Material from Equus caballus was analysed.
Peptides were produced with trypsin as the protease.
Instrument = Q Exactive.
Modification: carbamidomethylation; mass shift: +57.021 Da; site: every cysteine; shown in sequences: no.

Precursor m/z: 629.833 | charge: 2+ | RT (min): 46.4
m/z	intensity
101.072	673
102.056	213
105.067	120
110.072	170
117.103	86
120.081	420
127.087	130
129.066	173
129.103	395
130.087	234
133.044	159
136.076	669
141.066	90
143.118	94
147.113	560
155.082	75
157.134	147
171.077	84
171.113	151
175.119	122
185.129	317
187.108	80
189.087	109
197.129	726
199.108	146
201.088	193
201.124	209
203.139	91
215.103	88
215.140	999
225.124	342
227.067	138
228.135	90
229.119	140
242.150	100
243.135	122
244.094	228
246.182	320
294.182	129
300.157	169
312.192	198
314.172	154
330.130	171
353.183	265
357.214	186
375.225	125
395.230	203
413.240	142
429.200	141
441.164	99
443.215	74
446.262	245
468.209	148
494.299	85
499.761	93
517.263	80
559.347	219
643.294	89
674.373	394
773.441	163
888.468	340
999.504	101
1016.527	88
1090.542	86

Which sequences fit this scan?
* ELQDVDLAEVK (confidence 99%)

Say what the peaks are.
101.072 is immonium Q, 102.056 is a1, 129.103 is y1-H2O, 130.087 is y1-NH3, 147.113 is y1, 215.140 is a2, 225.124 is b2-H2O, 243.135 is b2, 246.182 is y2, 300.157 is int DLA, 314.172 is int LAE, 330.130 is int DVD, 353.183 is b3-H2O, 357.214 is y3-H2O, 375.225 is y3, 413.240 is int LAEV, 429.200 is int DLAE, 443.215 is int DVDL, 446.262 is y4, 468.209 is b4-H2O, 499.761 is y9-H2O++, 559.347 is y5, 674.373 is y6, 773.441 is y7, 888.468 is y8, 999.504 is y9-NH3, 1016.527 is y9

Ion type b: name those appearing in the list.
b2.

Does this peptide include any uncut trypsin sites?
None.

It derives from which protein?
N-myc downstream regulated 1 (NDRG1, A0A9L0S6M1), residues 36 to 46.

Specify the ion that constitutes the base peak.
The peak at m/z 215.140 belongs to a2, i.e. the first 2 residues (EL), charge 1+, minus CO.